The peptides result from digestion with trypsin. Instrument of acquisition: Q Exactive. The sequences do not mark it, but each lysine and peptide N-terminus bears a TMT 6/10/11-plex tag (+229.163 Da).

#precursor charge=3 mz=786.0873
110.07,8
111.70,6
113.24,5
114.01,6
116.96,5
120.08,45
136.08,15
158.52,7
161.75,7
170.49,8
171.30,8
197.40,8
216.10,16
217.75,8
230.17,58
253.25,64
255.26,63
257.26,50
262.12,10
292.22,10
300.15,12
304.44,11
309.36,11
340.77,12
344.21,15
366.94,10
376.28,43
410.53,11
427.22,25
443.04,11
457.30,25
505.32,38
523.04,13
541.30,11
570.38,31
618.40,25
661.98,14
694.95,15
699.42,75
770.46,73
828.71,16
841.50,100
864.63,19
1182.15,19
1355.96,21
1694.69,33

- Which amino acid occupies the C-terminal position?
  Lysine, symbol K.

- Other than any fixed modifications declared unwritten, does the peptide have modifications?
  No, there is none to report.

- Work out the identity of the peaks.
  841.50 b(6)
699.42 b(4)
770.46 b(5)
230.17 tag ion
120.08 immonium F
376.28 y(1)
505.32 y(2)
570.38 b(3)
457.30 b(2)
618.40 y(3)
216.10 NT internal
344.21 b(1)
136.08 immonium Y
262.12 FN internal

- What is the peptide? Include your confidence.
  NILEAAFNTNYEEIEK, probability 0.99

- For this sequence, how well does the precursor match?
  That is an error of +1.6 ppm, since the calculated m/z is 786.0861.

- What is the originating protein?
  Provicilin (P02854, Pisum sativum), residues 167 to 182 (other genes whose proteins hold it: 8).